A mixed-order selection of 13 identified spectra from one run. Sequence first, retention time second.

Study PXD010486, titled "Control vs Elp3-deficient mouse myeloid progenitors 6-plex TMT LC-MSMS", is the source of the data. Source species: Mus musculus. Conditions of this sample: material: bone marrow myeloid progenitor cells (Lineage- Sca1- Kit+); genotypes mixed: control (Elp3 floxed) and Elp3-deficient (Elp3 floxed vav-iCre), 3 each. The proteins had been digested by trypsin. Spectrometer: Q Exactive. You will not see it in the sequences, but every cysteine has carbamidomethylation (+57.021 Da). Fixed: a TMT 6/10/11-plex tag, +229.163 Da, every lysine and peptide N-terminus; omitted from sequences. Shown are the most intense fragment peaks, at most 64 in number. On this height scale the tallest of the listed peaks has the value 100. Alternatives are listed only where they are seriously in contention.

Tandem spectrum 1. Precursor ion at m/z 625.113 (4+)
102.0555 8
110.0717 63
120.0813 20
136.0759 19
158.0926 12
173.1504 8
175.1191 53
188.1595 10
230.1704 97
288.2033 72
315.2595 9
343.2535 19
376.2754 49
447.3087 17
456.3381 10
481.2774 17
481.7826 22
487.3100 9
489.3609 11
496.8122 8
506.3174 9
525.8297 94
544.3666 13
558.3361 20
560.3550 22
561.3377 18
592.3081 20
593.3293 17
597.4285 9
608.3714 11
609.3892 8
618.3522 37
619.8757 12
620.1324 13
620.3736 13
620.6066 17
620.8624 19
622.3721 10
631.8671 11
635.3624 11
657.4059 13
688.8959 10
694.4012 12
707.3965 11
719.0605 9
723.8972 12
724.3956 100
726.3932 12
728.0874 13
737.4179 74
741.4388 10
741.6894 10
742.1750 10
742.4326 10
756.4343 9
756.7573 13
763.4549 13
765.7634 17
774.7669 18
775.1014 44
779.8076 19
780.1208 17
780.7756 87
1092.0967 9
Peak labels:
m/z 175.12: y1+ +R
m/z 288.20: y2+ +L
m/z 525.83: y6++
m/z 631.87: y8++ +PD
m/z 688.90: y9++ +N
m/z 719.06: y13+++
m/z 343.25: b1+ +L
m/z 506.32: b2+ +Y
m/z 635.36: b3+ +E
m/z 496.81: b4++ +K
m/z 561.34: b5++ +E
m/z 618.35: b6++ +N
m/z 724.40: b8++ +PD
m/z 694.40: b11+++ +IYK
m/z 737.42: b12+++ +E
m/z 775.10: b13+++ +L
m/z 158.09: y1-NH3+
m/z 315.26: a1+
m/z 620.61: prec-H2O++++
m/z 620.86: prec-NH3++++
m/z 487.31: int(EK)
m/z 763.45: int(IYKE)
m/z 102.06: Imm-E
m/z 136.08: Imm-Y
m/z 230.17: whole tag
Best hit: LYEKENPDIYKELR [99%]
Elution time: 72.2 minutes

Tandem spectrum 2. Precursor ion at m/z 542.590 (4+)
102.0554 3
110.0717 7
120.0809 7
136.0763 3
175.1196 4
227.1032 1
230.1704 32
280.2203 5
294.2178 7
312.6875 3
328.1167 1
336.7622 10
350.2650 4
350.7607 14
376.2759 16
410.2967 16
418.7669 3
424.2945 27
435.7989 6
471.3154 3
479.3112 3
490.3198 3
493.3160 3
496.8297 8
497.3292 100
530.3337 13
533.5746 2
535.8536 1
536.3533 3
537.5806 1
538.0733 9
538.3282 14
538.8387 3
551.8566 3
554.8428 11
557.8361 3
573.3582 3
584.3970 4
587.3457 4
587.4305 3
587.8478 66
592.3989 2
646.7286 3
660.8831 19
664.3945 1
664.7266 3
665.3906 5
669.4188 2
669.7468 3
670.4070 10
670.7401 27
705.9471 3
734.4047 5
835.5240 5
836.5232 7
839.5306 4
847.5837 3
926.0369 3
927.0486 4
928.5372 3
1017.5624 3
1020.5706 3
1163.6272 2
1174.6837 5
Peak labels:
m/z 376.28: y1+ +K
m/z 497.33: y4++ +PYK
m/z 554.84: y5++ +D
m/z 660.88: y7++ +PD
m/z 587.43: b1+ +K
m/z 294.22: b1++
m/z 350.76: b2++ +L
m/z 847.58: b3+ +F
m/z 424.29: b3++
m/z 530.33: b5++ +PD
m/z 1174.68: b6+ +D
m/z 587.85: b6++
m/z 538.33: prec-NH3++++
m/z 328.12: int(PDD)
m/z 120.08: Imm-F
m/z 136.08: Imm-Y
m/z 230.17: whole tag
Best hit: KLFPDDPYKK [98%]
Elution time: 70.5 minutes

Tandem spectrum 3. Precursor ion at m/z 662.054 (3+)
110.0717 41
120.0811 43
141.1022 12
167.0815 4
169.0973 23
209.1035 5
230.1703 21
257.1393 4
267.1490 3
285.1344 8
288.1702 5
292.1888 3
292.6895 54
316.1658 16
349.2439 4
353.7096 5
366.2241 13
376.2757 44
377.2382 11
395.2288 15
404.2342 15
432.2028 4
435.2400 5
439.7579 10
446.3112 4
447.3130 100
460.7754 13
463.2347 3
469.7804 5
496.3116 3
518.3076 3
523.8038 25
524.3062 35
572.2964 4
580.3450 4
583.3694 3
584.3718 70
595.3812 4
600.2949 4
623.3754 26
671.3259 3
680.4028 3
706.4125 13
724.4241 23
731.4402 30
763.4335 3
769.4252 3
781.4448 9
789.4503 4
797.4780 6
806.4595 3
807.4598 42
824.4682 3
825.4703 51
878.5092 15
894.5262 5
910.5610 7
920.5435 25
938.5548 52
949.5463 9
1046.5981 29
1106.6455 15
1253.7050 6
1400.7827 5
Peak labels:
m/z 376.28: y1+ +K
m/z 447.31: y2+ +A
m/z 584.37: y3+ +H
m/z 292.69: y3++
m/z 731.44: y4+ +F
m/z 366.22: y4++
m/z 878.51: y5+ +F
m/z 439.76: y5++
m/z 949.55: y6+ +A
m/z 1046.60: y7+ +P
m/z 523.80: y7++
m/z 580.35: y8++ +L
m/z 377.24: b1+ +F
m/z 524.31: b2+ +F
m/z 623.38: b3+ +V
m/z 724.42: b4+ +T
m/z 825.47: b5+ +T
m/z 938.55: b6+ +L
m/z 1106.65: b8+ +PA
m/z 1253.71: b9+ +F
m/z 1400.78: b10+ +F
m/z 769.43: b11++ +H
m/z 706.41: b4-H2O+
m/z 807.46: b5-H2O+
m/z 920.54: b6-H2O+
m/z 349.24: a1+
m/z 496.31: a2+
m/z 595.38: a3+
m/z 797.48: a5+
m/z 910.56: a6+
m/z 141.10: int(PA-CO)
m/z 169.10: int(PA)
m/z 209.10: int(HA)
m/z 257.14: int(FH-CO)
m/z 285.13: int(FH)
m/z 316.17: int(PAF)
m/z 432.20: int(FFH)
m/z 463.23: int(PAFF)
m/z 600.29: int(PAFFH)
m/z 671.33: int(PAFFHA)
m/z 110.07: Imm-H
m/z 120.08: Imm-F
m/z 230.17: whole tag
Best hit: FFVTTLPAFFHAK [99%]
Elution time: 112.4 minutes

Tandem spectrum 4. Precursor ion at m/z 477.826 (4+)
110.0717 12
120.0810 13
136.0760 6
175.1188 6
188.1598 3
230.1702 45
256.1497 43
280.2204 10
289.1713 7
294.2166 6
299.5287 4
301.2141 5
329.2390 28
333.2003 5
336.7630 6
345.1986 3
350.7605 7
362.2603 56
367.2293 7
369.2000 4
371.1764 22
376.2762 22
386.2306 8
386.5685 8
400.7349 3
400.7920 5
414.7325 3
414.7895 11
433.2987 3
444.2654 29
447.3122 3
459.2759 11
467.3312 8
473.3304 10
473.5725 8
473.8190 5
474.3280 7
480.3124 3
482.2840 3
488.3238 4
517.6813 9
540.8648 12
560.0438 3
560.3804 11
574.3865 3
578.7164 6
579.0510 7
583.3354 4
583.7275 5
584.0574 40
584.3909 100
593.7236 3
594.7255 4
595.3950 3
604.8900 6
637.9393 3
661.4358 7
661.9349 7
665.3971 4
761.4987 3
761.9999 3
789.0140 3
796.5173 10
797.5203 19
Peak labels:
m/z 376.28: y1+ +K
m/z 467.33: y4++ +SLK
m/z 540.86: y5++ +F
m/z 604.89: y6++ +Q
m/z 661.44: y7++ +L
m/z 294.22: b1++ +K
m/z 350.76: b2++ +L
m/z 414.79: b3++ +Q
m/z 488.32: b4++ +F
m/z 473.57: prec-NH3++++
m/z 120.08: Imm-F
m/z 230.17: whole tag
m/z 473.82: prec-NH3++++ iso1
m/z 661.93: y7++ iso1
Best hit: KLQFSLKK [99%]
Elution time: 72.2 minutes

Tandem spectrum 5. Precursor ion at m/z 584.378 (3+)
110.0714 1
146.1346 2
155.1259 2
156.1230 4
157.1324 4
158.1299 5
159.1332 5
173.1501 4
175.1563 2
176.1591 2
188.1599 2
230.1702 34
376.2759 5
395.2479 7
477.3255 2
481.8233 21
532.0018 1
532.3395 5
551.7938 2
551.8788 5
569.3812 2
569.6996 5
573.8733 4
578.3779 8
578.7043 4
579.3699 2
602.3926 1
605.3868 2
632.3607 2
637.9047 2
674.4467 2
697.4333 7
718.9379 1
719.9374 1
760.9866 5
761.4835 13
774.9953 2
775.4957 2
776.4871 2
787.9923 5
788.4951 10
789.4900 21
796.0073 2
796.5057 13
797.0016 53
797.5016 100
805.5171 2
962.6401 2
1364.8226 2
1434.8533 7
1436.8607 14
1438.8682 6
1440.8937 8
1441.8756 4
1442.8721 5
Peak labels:
m/z 376.28: y1+ +K
m/z 477.33: y2+ +T
m/z 605.39: y4+ +GA
m/z 962.64: y5+ +K
m/z 481.82: y5++
m/z 674.45: b2+ +SK
m/z 789.49: b3+ +D
m/z 395.25: b3++
m/z 573.87: b4++ +K
m/z 602.39: b5++ +G
m/z 637.90: b6++ +A
m/z 761.48: a3+
m/z 578.38: prec-H2O+++
m/z 578.70: prec-NH3+++
m/z 230.17: whole tag
Best hit: SKDKGATK [95%]
Elution time: 33.5 minutes

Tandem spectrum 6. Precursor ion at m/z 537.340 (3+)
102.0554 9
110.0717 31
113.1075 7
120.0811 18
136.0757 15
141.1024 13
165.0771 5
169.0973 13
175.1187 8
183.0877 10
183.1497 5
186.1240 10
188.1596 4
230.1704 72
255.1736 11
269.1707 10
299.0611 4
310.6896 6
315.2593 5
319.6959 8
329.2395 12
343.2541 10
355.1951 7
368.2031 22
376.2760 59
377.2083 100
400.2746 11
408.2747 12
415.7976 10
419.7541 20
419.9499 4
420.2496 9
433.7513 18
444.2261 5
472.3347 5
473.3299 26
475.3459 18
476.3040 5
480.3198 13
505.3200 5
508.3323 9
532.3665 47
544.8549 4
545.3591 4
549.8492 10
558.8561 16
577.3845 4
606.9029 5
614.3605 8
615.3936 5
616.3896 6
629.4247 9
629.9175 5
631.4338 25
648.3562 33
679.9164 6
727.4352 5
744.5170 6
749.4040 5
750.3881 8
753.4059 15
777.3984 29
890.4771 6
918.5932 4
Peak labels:
m/z 376.28: y1+ +K
m/z 475.35: y2+ +V
m/z 532.37: y3+ +G
m/z 631.43: y4+ +V
m/z 744.52: y5+ +L
m/z 343.25: b1+ +L
m/z 400.27: b2+ +G
m/z 269.17: b3++ +H
m/z 319.70: b4++ +T
m/z 753.41: b5+ +D
m/z 377.21: b5++
m/z 433.75: b6++ +I
m/z 310.69: b4-H2O++
m/z 368.20: b5-H2O++
m/z 315.26: a1+
m/z 110.07: Imm-H
m/z 230.17: whole tag
Best hit: LGHTDILVGVK [99%]
Elution time: 75.5 minutes

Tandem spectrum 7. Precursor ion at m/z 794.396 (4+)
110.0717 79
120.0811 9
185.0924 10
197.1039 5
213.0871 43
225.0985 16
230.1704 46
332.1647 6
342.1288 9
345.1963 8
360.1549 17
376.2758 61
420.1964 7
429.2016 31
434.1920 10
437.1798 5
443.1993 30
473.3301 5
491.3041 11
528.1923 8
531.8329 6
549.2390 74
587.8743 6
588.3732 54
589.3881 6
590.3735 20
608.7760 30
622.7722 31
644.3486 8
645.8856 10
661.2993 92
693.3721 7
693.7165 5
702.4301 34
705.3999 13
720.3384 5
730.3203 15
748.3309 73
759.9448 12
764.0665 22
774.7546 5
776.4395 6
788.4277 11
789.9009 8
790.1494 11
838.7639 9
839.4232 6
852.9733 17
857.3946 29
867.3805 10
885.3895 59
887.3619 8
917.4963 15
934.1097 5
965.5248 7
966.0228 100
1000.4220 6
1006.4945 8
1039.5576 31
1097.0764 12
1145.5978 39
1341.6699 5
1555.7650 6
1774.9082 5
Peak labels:
m/z 376.28: y1+ +K
m/z 491.30: y2+ +D
m/z 590.37: y3+ +V
m/z 705.40: y4+ +D
m/z 531.83: y5++ +K
m/z 588.37: y6++ +L
m/z 645.89: y7++ +D
m/z 702.43: y8++ +I
m/z 759.94: y9++ +D
m/z 852.97: y11++ +DA
m/z 917.50: y12++ +E
m/z 966.02: y13++ +P
m/z 644.35: y13+++
m/z 1039.56: y14++ +F
m/z 693.37: y14+++
m/z 1097.08: y15++ +D
m/z 1145.60: y16++ +P
m/z 764.07: y16+++
m/z 838.76: y18+++ +SH
m/z 345.20: b1+ +D
m/z 661.30: b5+
m/z 748.33: b6+ +S
m/z 885.39: b7+ +H
m/z 443.20: b7++
m/z 549.24: b9++ +PD
m/z 622.77: b10++ +F
m/z 1000.42: b17++
m/z 730.32: b6-H2O+
m/z 867.38: b7-H2O+
m/z 434.19: b7-H2O++
m/z 720.34: a6+
m/z 857.39: a7+
m/z 789.90: prec-H2O++++
m/z 185.09: int(PD-CO)
m/z 197.10: int(SH-CO)
m/z 213.09: int(PD)
m/z 225.10: int(SH)
m/z 342.13: int(PED)
m/z 360.15: int(PDF)
m/z 437.18: int(DSHP)
m/z 528.19: int(PEDAD)
m/z 110.07: Imm-H
m/z 120.08: Imm-F
m/z 230.17: whole tag
m/z 790.15: prec-H2O++++ iso1
Best hit: DGSGDSHPDFPEDADIDLKDVDK [99%]
Elution time: 77.3 minutes

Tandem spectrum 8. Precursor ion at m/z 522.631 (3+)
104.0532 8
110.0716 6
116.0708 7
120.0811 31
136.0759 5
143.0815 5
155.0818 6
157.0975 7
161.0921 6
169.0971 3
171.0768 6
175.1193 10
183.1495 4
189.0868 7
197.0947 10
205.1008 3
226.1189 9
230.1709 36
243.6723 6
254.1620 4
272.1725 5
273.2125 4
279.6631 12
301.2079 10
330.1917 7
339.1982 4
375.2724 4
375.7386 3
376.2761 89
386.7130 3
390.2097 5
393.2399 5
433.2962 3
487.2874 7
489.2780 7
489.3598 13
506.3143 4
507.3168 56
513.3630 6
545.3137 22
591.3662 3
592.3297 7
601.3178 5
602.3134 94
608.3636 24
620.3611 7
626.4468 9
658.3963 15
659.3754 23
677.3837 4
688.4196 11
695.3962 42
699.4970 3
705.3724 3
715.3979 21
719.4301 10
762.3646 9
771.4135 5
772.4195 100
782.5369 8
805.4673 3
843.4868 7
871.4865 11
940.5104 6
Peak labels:
m/z 376.28: y1+ +K
m/z 507.32: y2+ +M
m/z 254.16: y2++
m/z 608.36: y3+ +T
m/z 695.40: y4+ +S
m/z 301.21: b1+ +A
m/z 487.29: b2+ +W
m/z 602.31: b3+ +D
m/z 715.40: b4+ +I
m/z 772.42: b5+ +G
m/z 871.49: b6+ +V
m/z 677.38: y4-H2O+
m/z 339.20: y4-H2O++
m/z 940.51: b7-H2O+
m/z 273.21: a1+
m/z 157.10: int(GV)
m/z 161.09: int(ST-CO)
m/z 171.08: int(ST-H2O)
m/z 189.09: int(ST)
m/z 104.05: Imm-M
m/z 230.17: whole tag
Best hit: AWDIGVSTMK [99%]
Likely co-fragmented peptide: GILLVGPPGTGK (3+, m/z 523.01): y2+ 433.30, b3+ 513.36, y4+ 591.37, b4+ 626.45, y5+ 688.42, b6+ 782.54
Elution time: 83.8 minutes

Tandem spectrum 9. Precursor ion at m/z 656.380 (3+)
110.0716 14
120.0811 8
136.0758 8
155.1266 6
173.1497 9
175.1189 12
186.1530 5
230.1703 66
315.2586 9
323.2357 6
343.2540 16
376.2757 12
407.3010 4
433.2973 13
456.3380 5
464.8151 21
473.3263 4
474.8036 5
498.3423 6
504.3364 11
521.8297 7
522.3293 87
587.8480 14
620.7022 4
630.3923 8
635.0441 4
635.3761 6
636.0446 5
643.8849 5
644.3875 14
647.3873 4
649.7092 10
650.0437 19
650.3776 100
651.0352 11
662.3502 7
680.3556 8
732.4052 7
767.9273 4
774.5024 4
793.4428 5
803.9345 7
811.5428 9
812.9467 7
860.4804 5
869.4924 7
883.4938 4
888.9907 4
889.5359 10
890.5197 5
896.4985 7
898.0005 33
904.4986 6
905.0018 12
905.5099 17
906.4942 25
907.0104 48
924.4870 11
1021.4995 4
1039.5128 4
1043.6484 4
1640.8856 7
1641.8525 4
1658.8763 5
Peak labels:
m/z 376.28: y1+ +K
m/z 433.30: y2+ +G
m/z 504.34: y3+ +A
m/z 924.49: y6+ +M[Oxidation]LC
m/z 1039.51: y7+ +D
m/z 812.95: y10++ +IKD
m/z 343.25: b1+ +I
m/z 456.34: b2+ +I
m/z 407.30: b3++ +K
m/z 464.82: b4++ +D
m/z 1043.65: b5+ +D
m/z 522.33: b5++
m/z 732.41: b8++ +M[Oxidation]LC
m/z 767.93: b9++ +A
m/z 1021.50: y7-H2O+
m/z 803.93: y10-H2O++
m/z 315.26: a1+
m/z 635.04: prec-CH4SO+++
m/z 650.38: prec-H2O+++
m/z 230.17: whole tag
m/z 635.38: prec-CH4SO+++ iso1
Best hit: IIKDDM[Oxidation]LCAGK [99%]
Elution time: 75.8 minutes

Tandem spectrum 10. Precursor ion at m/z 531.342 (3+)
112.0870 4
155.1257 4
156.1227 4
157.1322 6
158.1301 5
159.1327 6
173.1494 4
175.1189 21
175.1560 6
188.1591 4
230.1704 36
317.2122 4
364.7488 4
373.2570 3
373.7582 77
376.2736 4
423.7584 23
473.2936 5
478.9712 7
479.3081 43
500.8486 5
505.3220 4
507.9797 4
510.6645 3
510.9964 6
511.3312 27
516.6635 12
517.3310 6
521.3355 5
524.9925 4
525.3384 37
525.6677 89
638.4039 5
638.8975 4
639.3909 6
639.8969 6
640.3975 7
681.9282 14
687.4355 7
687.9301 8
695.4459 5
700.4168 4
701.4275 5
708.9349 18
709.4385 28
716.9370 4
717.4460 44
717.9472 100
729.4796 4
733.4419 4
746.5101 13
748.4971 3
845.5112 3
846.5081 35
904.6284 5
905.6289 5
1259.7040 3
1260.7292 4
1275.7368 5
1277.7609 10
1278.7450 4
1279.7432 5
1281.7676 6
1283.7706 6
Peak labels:
m/z 175.12: y1+ +R
m/z 317.21: y3++ +TK
m/z 746.51: y4+ +L
m/z 373.76: y4++
m/z 846.51: b4+
m/z 423.76: b4++
m/z 729.48: y4-NH3+
m/z 364.75: y4-H2O++
m/z 525.34: prec-H2O+++
m/z 525.67: prec-NH3+++
m/z 112.09: Imm-R-NH3
m/z 230.17: whole tag
Best hit: SGKDLTKR [90%]
Elution time: 36.8 minutes

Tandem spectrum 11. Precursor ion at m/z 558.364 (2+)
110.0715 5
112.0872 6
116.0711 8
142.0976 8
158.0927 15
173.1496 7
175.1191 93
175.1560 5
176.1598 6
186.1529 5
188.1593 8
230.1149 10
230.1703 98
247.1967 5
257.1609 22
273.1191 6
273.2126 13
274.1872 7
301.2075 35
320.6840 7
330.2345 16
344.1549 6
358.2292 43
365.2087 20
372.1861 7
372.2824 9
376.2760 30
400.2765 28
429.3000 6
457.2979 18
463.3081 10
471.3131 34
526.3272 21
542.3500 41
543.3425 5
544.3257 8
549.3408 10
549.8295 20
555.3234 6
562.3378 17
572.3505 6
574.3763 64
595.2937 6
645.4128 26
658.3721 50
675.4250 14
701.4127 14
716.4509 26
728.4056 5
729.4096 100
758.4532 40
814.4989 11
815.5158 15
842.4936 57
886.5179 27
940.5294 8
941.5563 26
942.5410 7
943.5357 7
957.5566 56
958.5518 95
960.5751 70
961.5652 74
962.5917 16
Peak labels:
m/z 376.28: y1+ +K
m/z 574.38: y3+ +PT
m/z 645.41: y4+ +A
m/z 716.45: y5+ +A
m/z 815.52: y6+ +V
m/z 301.21: b1+ +A
m/z 400.28: b2+ +V
m/z 471.31: b3+ +A
m/z 542.35: b4+ +A
m/z 273.21: a1+
m/z 372.28: a2+
m/z 230.17: whole tag
Best hit: AVAAPTK [95%]
Likely co-fragmented peptide: QVSNAIVR (2+, m/z 558.34): y1+ 175.12, y2+ 274.19, b2+ 457.30, b3+ 544.33, y5+ 572.35, b4+ 658.37, b5+ 729.41, y7+ 758.45, b6+ 842.49, b7+ 941.56
Elution time: 43.0 minutes

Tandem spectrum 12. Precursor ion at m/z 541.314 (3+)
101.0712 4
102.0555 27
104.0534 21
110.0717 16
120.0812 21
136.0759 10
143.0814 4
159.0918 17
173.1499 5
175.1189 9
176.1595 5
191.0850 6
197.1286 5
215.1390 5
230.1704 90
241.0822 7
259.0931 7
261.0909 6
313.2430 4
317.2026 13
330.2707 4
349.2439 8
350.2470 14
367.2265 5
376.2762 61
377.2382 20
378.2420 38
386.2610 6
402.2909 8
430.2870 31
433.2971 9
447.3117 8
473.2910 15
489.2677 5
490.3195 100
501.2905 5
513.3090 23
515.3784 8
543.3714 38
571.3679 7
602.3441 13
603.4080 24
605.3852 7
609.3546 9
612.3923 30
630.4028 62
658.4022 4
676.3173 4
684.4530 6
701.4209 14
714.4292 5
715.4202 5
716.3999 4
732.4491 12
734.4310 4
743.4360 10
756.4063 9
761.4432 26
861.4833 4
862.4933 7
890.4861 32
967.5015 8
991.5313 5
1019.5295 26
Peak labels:
m/z 376.28: y1+ +K
m/z 490.32: y2+ +N
m/z 603.41: y3+ +I
m/z 732.45: y4+ +E
m/z 861.48: y5+ +E
m/z 317.20: b1+ +S
m/z 430.29: b2+ +L
m/z 543.37: b3+ +I
m/z 630.40: b4+ +S
m/z 761.44: b5+ +M
m/z 890.49: b6+ +E
m/z 1019.53: b7+ +E
m/z 473.29: y2-NH3+
m/z 714.43: y4-H2O+
m/z 715.42: y4-NH3+
m/z 612.39: b4-H2O+
m/z 743.44: b5-H2O+
m/z 402.29: a2+
m/z 515.38: a3+
m/z 862.49: a6+
m/z 991.53: a7+
m/z 241.08: int(EE-H2O)
m/z 259.09: int(EE)
m/z 261.09: int(ME)
m/z 102.06: Imm-E
m/z 104.05: Imm-M
m/z 230.17: whole tag
Best hit: SLISMEEINK [99%]
Elution time: 80.3 minutes

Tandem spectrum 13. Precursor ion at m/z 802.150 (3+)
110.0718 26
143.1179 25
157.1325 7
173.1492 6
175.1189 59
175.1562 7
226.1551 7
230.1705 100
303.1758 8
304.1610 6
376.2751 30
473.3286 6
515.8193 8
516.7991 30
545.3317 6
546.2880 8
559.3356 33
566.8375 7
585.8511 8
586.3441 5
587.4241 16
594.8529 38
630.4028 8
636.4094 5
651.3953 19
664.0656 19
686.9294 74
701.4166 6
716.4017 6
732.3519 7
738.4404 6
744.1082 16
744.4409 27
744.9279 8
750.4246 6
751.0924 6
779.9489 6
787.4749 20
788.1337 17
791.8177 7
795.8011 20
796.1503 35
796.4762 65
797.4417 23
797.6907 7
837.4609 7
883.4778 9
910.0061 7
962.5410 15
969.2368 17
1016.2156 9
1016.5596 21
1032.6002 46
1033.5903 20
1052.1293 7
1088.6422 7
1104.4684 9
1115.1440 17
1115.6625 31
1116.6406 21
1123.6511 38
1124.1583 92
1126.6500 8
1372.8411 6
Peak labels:
m/z 175.12: y1+ +R
m/z 303.18: y2+ +Q
m/z 630.40: y5+ +TLL
m/z 744.44: y6+ +N
m/z 636.41: y9++ +GKL
m/z 1372.84: y10+ +T
m/z 686.93: y10++
m/z 779.95: y12++ +AD
m/z 587.42: b1+ +K
m/z 1032.60: b5+
m/z 516.80: b5++
m/z 1115.66: b14++
m/z 796.15: prec-H2O+++
m/z 796.48: prec-NH3+++
m/z 230.17: whole tag
Best hit: KQMADTGKLNTLLQR [99%]
Elution time: 72.2 minutes